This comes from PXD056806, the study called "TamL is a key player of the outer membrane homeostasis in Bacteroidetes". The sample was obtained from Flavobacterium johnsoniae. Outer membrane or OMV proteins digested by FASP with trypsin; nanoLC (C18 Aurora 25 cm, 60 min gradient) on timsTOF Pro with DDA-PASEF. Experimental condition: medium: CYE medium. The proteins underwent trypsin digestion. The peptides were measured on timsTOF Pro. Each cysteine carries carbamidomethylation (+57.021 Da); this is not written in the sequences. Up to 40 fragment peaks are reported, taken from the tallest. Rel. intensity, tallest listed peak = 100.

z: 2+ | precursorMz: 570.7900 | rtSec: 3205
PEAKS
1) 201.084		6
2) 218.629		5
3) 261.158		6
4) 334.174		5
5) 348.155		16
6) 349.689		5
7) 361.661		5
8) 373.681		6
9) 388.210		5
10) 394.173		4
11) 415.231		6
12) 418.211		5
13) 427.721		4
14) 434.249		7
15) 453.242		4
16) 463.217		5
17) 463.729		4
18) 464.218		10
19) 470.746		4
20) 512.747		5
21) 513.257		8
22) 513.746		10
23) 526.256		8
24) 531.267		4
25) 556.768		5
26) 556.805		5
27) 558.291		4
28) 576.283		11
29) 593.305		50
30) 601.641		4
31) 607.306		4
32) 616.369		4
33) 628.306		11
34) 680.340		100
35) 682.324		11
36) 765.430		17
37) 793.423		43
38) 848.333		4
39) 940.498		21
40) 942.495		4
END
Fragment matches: 593.305: y5; 680.340: y6 +S; 793.423: y7 +L; 940.498: y8 +F; 470.746: y8²⁺; 201.084: b2 +EA; 348.155: b3 +F; 576.283: y5-NH3; 388.210: y7-H2O²⁺; 261.158: int. FL
Candidate peptides:
#1 EAFLSSTMVR, 0.90
Modified residues: none; Elemental formula: C49H81N13O16S; Calculated monoisotopic mass: 1139.5645 Da; Precursor error: +0.8 ppm; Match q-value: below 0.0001; Protein: Hydrogenase (BKM63_22915, A0A1J7CJ95); Protein positions: 30-39; Species: Flavobacterium johnsoniae; Measured neutral mass: 1139.565 Da; Order not fixed by the main ion series: E1-A2, S6-R10